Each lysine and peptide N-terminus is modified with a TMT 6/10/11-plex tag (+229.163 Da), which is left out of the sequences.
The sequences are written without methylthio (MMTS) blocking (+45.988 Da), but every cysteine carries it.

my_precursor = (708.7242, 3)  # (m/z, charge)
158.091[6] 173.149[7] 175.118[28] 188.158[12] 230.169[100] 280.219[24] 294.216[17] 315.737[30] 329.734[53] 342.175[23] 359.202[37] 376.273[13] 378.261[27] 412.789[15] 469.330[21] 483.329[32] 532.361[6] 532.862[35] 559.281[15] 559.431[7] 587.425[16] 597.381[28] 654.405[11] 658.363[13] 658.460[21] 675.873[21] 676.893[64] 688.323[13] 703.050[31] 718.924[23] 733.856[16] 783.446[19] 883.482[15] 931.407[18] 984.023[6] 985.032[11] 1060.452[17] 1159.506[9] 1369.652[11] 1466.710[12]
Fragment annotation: 230.169 = tag ion | 329.734 = b2++ | 359.202 = y3 | 532.862 = b6++ | 483.329 = b5++ | 703.050 = prec-NH3+++ | 175.118 = y1 | 597.381 = b7++ | 378.261 = b3++ | 342.175 = y3-NH3 | 718.924 = b9++ | 658.460 = b2 | 783.446 = b10++ | 931.407 = y8 | 294.216 = b1++ | 1060.452 = y9 | 587.425 = b1 | 733.856 = y13++ | 883.482 = b12++ | 559.281 = y5 | 688.323 = y6 | 1466.710 = y13 | 654.405 = b8++ | 1369.652 = y12 | 1159.506 = y10 | 559.431 = a1 | 158.091 = y1-NH3
Matches:
* KAPPLVENEEAEPSR (99%)
Formula: C87[13C]8H156N22[15N]2O30 | Precursor mass error: -5.7 ppm | Matched intensity: 72% | Bond coverage: 11 of 14 | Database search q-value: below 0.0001 | Neutral mass: 2123.151 Da

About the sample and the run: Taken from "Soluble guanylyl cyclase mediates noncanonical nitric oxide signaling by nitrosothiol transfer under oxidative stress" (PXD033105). Species in the dataset: Mus musculus and Rattus norvegicus. The digest was prepared with trypsin. Instrument of acquisition: Q Exactive HF.